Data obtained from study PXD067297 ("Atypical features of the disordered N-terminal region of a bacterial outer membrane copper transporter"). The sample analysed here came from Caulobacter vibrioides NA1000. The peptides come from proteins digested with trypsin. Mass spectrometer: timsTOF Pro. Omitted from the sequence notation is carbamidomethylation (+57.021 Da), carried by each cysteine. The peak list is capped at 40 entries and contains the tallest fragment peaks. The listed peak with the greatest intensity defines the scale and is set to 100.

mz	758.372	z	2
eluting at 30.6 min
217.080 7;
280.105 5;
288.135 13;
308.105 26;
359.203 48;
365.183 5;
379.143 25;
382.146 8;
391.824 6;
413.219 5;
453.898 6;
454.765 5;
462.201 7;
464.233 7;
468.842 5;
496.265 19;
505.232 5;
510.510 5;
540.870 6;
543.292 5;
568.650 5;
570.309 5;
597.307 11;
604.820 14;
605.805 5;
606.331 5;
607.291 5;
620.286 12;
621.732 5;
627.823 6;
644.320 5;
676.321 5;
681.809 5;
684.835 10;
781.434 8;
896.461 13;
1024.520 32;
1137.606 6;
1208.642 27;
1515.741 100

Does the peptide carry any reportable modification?
The answer is no.

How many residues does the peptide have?
14 residues long.

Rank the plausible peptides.
FCALGADALTHPSR, probability 99%

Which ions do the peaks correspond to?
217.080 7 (unknown);
280.105 5 (unknown);
288.135 13 (unknown);
308.105 26 (b(2));
359.203 48 (y(3));
365.183 5 (unknown);
379.143 25 (b(3));
382.146 8 (unknown);
391.824 6 (unknown);
413.219 5 (unknown);
453.898 6 (unknown);
454.765 5 (unknown);
462.201 7 (unknown);
464.233 7 (unknown);
468.842 5 (unknown);
496.265 19 (y(4));
505.232 5 (unknown);
510.510 5 (unknown);
540.870 6 (unknown);
543.292 5 (unknown);
568.650 5 (unknown);
570.309 5 (unknown);
597.307 11 (y(5));
604.820 14 (y(12)++);
605.805 5 (unknown);
606.331 5 (unknown);
607.291 5 (unknown);
620.286 12 (b(6));
621.732 5 (unknown);
627.823 6 (unknown);
644.320 5 (unknown);
676.321 5 (y(13)-NH3++);
681.809 5 (unknown);
684.835 10 (y(13)++);
781.434 8 (y(7));
896.461 13 (y(8));
1024.520 32 (y(10));
1137.606 6 (y(11));
1208.642 27 (y(12));
1515.741 100 (parent)